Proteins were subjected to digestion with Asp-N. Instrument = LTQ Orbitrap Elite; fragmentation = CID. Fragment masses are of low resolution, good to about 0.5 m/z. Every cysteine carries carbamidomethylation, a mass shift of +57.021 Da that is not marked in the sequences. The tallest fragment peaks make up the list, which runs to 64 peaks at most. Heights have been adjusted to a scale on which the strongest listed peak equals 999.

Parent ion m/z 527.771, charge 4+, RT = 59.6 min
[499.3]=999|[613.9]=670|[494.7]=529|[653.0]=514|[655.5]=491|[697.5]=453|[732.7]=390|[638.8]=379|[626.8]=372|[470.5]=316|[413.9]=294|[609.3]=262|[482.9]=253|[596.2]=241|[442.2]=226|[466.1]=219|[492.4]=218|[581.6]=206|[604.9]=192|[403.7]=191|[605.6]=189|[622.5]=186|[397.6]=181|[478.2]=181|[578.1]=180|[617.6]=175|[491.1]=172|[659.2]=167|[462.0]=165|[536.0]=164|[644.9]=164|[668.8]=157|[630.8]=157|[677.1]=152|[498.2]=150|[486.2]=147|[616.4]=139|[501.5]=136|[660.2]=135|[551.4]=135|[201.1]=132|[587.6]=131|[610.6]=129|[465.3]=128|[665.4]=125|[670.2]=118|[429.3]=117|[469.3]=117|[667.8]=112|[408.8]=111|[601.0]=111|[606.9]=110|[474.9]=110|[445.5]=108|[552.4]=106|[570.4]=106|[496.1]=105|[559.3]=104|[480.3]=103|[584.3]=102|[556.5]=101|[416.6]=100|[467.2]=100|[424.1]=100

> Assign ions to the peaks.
[(442.2, "y4"), (570.4, "y5"), (604.9, "y10²⁺"), (659.2, "b5"), (677.1, "b11²⁺")]

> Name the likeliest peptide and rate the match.
DDKNWIKHTLTWQHKTG
Confidence in the match: confident, 99%

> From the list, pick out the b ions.
b5 and b11.

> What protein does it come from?
Probable succinate dehydrogenase [ubiquinone] flavoprotein subunit, mitochondrial (sdh1, Q9UTJ7), residues 595 to 611.